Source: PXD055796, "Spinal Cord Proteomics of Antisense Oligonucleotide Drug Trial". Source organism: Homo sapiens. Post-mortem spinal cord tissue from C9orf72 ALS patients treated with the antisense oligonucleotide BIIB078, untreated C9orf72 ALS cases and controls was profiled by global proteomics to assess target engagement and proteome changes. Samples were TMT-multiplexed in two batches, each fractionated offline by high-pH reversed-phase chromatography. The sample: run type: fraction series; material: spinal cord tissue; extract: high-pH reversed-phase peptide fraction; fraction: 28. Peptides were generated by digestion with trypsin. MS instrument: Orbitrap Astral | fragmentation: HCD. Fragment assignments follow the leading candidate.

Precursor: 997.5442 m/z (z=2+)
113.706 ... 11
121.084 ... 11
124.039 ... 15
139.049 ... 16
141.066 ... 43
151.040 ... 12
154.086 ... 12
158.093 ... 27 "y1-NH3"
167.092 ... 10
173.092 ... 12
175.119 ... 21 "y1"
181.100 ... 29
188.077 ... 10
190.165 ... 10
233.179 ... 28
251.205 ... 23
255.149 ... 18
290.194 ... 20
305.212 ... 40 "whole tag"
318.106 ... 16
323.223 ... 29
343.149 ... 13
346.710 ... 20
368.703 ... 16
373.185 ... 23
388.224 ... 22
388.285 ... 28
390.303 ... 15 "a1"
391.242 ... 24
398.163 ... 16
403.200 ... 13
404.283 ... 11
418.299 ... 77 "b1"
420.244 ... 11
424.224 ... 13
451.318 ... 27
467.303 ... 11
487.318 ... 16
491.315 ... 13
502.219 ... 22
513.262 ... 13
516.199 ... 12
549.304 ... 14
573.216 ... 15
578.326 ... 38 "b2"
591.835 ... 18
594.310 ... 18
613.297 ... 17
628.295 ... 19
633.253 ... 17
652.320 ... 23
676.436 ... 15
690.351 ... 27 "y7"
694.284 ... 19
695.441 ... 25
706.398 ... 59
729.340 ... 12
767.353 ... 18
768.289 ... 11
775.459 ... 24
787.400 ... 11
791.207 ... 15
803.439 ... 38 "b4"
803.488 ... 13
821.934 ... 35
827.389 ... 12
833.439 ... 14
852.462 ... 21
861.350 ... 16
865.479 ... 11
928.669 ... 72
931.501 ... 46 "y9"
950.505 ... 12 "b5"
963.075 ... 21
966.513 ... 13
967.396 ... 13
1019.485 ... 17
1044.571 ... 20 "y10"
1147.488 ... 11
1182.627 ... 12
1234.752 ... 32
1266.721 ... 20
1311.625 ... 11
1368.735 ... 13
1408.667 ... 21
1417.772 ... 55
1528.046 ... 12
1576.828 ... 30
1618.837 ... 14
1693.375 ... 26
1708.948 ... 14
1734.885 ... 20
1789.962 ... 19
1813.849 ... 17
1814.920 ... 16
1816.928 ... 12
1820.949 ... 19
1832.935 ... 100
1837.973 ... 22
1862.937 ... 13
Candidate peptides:
* [TMTpro]-LC[Carbamidomethyl]PQFLQLASANTAR (prob. 99%)
Formula: C81[13C]7H145N23[15N]2O25S
Calculated monoisotopic mass: 1993.0740 Da
Mass error: -0.1 ppm
Intensity explained: 17%
Bond coverage: 7 of 14
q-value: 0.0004
Protein match: STAM-binding protein (STAMBP, O95630)
Location: 263-277
Species: Homo sapiens